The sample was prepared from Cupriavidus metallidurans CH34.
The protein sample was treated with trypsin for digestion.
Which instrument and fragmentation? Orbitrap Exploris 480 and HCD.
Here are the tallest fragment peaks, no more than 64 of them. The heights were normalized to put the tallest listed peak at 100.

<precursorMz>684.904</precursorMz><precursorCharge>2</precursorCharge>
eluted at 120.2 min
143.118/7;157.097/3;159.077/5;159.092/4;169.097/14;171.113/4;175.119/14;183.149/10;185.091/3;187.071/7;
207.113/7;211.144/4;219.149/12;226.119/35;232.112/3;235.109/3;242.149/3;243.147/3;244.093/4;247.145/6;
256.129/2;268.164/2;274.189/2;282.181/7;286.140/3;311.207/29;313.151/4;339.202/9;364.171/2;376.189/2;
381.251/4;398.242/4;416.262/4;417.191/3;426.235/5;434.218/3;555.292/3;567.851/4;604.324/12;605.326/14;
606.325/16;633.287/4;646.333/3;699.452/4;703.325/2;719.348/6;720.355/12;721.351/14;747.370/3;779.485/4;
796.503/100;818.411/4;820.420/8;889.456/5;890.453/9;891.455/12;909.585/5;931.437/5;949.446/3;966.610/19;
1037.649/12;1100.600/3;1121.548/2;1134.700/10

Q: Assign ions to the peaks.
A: 175.119: y1+, 207.113: a2+, 226.119: int PAG, 235.109: b2+, 242.149: int AGL, 256.129: int SPA, 268.164: int GLP, 282.181: int LPA, 313.151: int SPAG, 339.202: int PAGL, 381.251: int PALV, 416.262: y3+, 555.292: b6-H2O+, 567.851: y11++, 699.452: y6+, 779.485: y7-NH3+, 796.503: y7+, 909.585: y8+, 966.610: y9+, 1037.649: y10+, 1134.700: y11+

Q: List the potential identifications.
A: FSPAGLPALVLQR
Certainty: confident, 99%